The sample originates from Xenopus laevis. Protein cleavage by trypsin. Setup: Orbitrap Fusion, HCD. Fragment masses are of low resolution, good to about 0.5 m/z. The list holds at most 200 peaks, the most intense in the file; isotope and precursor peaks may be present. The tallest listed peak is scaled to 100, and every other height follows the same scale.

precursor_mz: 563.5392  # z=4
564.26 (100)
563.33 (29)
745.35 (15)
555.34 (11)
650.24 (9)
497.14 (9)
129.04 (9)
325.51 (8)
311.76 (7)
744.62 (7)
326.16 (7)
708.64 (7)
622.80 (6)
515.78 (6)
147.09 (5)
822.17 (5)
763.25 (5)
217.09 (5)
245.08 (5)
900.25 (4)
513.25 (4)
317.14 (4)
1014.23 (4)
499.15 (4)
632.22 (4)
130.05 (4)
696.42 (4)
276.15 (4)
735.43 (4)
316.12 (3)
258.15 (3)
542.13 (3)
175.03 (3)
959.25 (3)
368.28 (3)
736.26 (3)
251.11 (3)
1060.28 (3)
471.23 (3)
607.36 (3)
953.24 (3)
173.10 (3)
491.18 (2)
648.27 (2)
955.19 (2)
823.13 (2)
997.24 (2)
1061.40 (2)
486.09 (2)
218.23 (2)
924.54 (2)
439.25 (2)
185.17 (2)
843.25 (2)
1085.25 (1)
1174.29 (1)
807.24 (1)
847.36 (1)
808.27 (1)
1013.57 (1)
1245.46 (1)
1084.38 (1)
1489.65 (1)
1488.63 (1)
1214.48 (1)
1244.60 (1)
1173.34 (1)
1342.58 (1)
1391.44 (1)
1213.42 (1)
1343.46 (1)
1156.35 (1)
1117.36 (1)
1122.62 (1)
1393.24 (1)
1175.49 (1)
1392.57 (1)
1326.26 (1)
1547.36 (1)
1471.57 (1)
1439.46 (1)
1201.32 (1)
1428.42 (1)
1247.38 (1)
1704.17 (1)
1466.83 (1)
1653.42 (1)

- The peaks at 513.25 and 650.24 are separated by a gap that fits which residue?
  The two peaks differ by 136.99; this matches histidine (H), residue mass 137.06.

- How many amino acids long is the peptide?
  Residues: 21.

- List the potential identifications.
  1. KPVSTHLPFALTHSSAGDEEK (prob. 99%)

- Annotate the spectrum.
  m/z 147.09: y1
m/z 276.15: y2
m/z 648.27: y6
m/z 368.28: y7^2
m/z 822.17: y8
m/z 959.25: y9
m/z 1060.28: y10
m/z 1173.34: y11
m/z 1244.60: y12
m/z 622.80: y12^2
m/z 1391.44: y13
m/z 696.42: y13^2
m/z 1488.63: y14
m/z 744.62: y14^2
m/z 497.14: y14^3
m/z 1013.57: y19^2
m/z 708.64: y20^3
m/z 513.25: b5
m/z 650.24: b6
m/z 325.51: b6^2
m/z 763.25: b7
m/z 129.04: y1-18
m/z 258.15: y2-18
m/z 1156.35: y11-17
m/z 1471.57: y14-17
m/z 632.22: b6-18
m/z 843.25: b8-17
m/z 823.13: y8 iso1
m/z 1061.40: y10 iso1
m/z 1392.57: y13 iso1
m/z 1489.65: y14 iso1

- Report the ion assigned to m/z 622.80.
  m/z 622.80 is labelled y12^2, which refers to the last 12 residues (ALTHSSAGDEEK), charge 2+.

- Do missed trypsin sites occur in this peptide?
  None were missed.

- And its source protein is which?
  Dehydrogenase/reductase (SDR family) member 12 (XELAEV_18013669mg, A0A974DQB8), residues 284 to 304.